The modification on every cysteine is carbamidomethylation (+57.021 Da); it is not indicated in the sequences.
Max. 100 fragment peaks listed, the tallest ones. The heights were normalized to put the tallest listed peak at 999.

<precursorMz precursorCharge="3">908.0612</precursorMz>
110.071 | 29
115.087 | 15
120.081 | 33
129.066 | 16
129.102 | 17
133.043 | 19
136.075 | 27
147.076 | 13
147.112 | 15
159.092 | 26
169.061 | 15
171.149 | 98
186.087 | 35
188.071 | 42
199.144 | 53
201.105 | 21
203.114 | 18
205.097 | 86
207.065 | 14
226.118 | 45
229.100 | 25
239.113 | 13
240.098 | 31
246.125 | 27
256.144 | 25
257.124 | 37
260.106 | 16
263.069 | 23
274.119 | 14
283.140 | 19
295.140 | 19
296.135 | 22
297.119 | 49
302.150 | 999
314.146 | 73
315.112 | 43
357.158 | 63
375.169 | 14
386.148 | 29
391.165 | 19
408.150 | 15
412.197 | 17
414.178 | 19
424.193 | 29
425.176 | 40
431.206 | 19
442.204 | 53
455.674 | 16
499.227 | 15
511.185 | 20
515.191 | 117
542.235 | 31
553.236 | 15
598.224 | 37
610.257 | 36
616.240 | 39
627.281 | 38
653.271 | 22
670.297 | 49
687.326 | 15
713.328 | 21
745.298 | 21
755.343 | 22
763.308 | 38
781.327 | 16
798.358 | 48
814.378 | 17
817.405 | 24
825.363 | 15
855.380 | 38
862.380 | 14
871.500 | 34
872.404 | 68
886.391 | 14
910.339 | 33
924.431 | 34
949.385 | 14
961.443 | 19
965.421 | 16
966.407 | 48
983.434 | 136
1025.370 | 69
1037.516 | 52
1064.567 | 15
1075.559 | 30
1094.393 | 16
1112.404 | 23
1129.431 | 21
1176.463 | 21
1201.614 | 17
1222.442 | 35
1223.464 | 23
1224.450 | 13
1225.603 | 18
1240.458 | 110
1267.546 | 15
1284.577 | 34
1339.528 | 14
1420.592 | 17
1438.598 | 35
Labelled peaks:
m/z 120.08: immonium F
m/z 133.04: immonium C(cam)
m/z 159.09: immonium W
m/z 171.15: a2
m/z 199.14: b2
m/z 205.10: y1
m/z 283.14: int(GQP)
m/z 302.15: y2
m/z 314.15: int(QGQ)
m/z 315.11: int(PGC)
m/z 357.16: int(QPM)
m/z 386.15: int(PGCA)
m/z 412.20: y3-H2O
m/z 414.18: int(VPGC)
m/z 442.20: int(QGQQ)
m/z 511.19: int(TFM(ox)D)
m/z 515.19: int(PGCAE)
m/z 542.24: int(PMQGQ)
m/z 616.24: int(PGCAET)
m/z 670.30: int(PMQGQQ)
m/z 713.33: b7
m/z 814.38: b8
m/z 961.44: b9
m/z 1267.55: y11-NH3
m/z 1284.58: y11
m/z 1420.59: b13-H2O
m/z 1438.60: b13
Peptide: VVPGCAETFM(ox)DSQPMQGQQQGQPW
Probability correct: 90%
Error: -0.1 ppm
Cleavages seen: 7 of 23
Peptide ends: one end was not made by the enzyme
Order taken from the database: P3-E7, M10-Q13, P14-Q22

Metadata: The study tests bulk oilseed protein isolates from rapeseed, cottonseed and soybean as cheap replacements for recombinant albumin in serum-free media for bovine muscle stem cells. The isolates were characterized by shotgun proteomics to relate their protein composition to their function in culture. Recorded for this sample: organism: Brassica napus; material: rapeseed protein isolate; extract: alkaline extraction, acid precipitation, soluble at pH 7.2, ultrafiltration 3 kDa. The protein sample was treated with trypsin for digestion. MS instrument: Orbitrap Exploris 480 | fragmentation: HCD.